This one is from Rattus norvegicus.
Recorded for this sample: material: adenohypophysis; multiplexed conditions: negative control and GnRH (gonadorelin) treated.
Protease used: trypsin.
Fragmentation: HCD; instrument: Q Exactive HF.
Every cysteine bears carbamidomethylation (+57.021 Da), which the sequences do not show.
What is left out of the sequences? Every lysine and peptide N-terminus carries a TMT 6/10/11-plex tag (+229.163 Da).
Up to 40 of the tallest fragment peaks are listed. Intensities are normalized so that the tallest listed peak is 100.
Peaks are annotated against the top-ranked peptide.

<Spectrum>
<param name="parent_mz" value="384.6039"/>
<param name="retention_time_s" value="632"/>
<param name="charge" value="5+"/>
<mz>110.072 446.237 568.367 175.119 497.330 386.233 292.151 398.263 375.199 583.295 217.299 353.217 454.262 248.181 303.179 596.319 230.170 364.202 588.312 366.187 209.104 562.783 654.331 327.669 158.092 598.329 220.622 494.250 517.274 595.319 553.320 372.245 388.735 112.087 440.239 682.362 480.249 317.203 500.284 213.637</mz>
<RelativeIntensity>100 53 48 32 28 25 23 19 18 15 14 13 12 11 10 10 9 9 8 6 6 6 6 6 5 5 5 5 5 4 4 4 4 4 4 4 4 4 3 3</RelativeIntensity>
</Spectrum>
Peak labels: y1 +R at 175.12 | y2 +Q at 303.18 | y3 +H at 440.24 | y3(2+) at 220.62 | y4 +L at 553.32 | y5 +E at 682.36 | b1 +S at 317.20 | b6(2+) at 494.25 | b7(2+) +H at 562.78 | y1-NH3 at 158.09 | imm H at 110.07 | imm R-NH3 at 112.09 | whole tag at 230.17
Possible identities: {"SQERPCHLELHQR": 0.99}
Modifications: only the fixed ones
Calculated mass: 1917.9795 Da
Precursor error: +1.9 ppm
Matched intensity: 35%
Bonds covered: 8 of 12
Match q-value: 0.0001
Observed mass: 1917.983 Da
Residues the ladder does not order: Q2-C6